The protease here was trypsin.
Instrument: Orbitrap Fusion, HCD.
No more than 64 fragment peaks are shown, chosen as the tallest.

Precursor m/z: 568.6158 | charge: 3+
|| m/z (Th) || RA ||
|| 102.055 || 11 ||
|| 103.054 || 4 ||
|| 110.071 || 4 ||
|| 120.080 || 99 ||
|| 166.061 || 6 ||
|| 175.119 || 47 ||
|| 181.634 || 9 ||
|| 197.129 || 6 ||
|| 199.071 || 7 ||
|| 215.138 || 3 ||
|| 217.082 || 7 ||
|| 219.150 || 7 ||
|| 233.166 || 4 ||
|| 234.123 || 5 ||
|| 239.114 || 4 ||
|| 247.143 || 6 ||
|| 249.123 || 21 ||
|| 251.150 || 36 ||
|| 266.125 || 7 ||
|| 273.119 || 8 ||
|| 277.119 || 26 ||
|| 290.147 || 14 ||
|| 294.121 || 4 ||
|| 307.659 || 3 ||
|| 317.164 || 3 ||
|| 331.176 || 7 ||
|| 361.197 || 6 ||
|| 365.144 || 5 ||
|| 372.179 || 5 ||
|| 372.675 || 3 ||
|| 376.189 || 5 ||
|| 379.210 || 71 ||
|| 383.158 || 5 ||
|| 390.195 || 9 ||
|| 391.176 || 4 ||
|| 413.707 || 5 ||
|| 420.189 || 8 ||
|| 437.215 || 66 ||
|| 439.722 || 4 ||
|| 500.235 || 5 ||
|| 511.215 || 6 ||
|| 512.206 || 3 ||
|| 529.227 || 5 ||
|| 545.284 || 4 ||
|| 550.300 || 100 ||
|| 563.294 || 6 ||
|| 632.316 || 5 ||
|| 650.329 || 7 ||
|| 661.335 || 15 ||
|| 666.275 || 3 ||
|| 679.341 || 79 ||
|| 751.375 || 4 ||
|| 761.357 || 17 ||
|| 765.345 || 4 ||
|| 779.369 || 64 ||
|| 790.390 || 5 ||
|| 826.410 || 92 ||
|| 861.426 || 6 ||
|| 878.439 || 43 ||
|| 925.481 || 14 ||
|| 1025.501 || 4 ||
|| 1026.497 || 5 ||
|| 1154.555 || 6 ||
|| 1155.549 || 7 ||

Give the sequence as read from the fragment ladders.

The precursor ion (m/z 568.6158, charge 3+) has a neutral mass of 1702.826 Da.

From the C-terminus, the y series, with water plus one proton (19.018) as its origin:
y1 175.119: +156.101 = R
y2 290.147: +115.028 = D
y3 437.215: +147.068 = F
y4 550.300: +113.085 = L/I
y5 679.341: +129.041 = E
y6 826.410: +147.069 = F
y7 925.481: +99.071 = V
Gap between the last y ion and the whole peptide (MH+): 778.35 = an unresolved gap

Here is the b series, read from the N-terminus and starting from a proton (1.007):
b2 251.150: +250.143 = perhaps H + L/I (order unknown)
b3 379.210: +128.060 = Q
b5 563.294: +184.084 = perhaps P + S (order unknown)
b6 650.329: +87.035 = S
b7 779.369: +129.040 = E
b8 878.439: +99.070 = V
b9 1025.501: +147.062 = F
b10 1154.555: +129.054 = E

The steps fix [250.143 Da]Q[184.084 Da]SEVFELFDR, where a mass stands for residues that they leave open. I and L are not distinguished.

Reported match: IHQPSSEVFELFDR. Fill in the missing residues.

- IH: calculated 250.143, observed 250.143
- PS: calculated 184.085, observed 184.084
Calculated mass 1702.831 Da; observed 1702.826 Da.

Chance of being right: 0.99
Fragment matches: 175.119 -> y1, 290.147 -> y2, 437.215 -> y3, 550.300 -> y4, 679.341 -> y5, 826.410 -> y6, 413.707 -> y6++, 925.481 -> y7, 251.150 -> b2, 379.210 -> b3, 563.294 -> b5, 650.329 -> b6, 779.369 -> b7, 878.439 -> b8, 439.722 -> b8++, 1025.501 -> b9, 1154.555 -> b10, 273.119 -> y2-NH3, 420.189 -> y3-NH3, 661.335 -> y5-H2O, 361.197 -> b3-H2O, 545.284 -> b5-H2O, 632.316 -> b6-H2O, 761.357 -> b7-H2O, 751.375 -> a7, 199.071 -> int(SE-H2O), 217.082 -> int(SE), 219.150 -> int(VF-CO), 247.143 -> int(VF), 249.123 -> int(FE-CO), 266.125 -> int(HQ), 277.119 -> int(FE), 376.189 -> int(EVF), 500.235 -> int(PSSEV), 102.055 -> E immonium, 110.071 -> H immonium, 120.080 -> F immonium, 1026.497 -> b9 M+1, 1155.549 -> b10 M+1